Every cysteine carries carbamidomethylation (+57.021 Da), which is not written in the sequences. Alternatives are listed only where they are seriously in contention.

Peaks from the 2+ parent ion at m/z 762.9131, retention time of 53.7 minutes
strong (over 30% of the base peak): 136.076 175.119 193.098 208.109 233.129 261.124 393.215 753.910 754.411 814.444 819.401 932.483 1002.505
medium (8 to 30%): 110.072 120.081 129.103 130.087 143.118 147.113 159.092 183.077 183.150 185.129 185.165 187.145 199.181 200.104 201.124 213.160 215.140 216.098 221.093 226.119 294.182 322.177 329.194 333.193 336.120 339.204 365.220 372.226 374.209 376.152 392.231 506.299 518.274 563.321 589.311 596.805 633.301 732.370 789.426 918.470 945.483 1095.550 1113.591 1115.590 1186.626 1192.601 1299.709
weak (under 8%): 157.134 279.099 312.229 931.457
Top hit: QPIALGMPIVNTDR, probability 99%
Molecular formula: C66H113N19O20S
Calculated mass: 1523.8130 Da
Precursor error: -0.9 ppm
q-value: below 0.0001
Observed mass: 1523.812 Da
Residues the ladder does not order: Q1-P2, P8-D13
Marked peaks: internal IA-CO = 157.134, y1 = 175.119, internal IA = 185.129, internal IV-CO = 185.165, b2-H2O = 208.109, internal IV = 213.160, internal NT = 216.098, b2 = 226.119, b3-NH3 = 322.177, b3 = 339.204, b4-H2O = 392.231, b4-NH3 = 393.215, b5-NH3 = 506.299, b6-NH3 = 563.321, precursor-H2O++ = 753.910, precursor-H2O++ iso1 = 754.411, y7 = 814.444, y8 = 945.483, y9 = 1002.505, y10 = 1115.590, y11 = 1186.626, y12 = 1299.709

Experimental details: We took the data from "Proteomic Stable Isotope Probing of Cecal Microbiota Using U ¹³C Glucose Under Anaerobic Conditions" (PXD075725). Experimental condition: organism: mouse cecal microbiota; treatment: 100% U-13C glucose labelling; medium: deoxygenated M9 medium with 0.3 g/L sodium thioglycolate; setting: anaerobic incubation. Protease used: trypsin. Instrument: Orbitrap Fusion Lumos, HCD.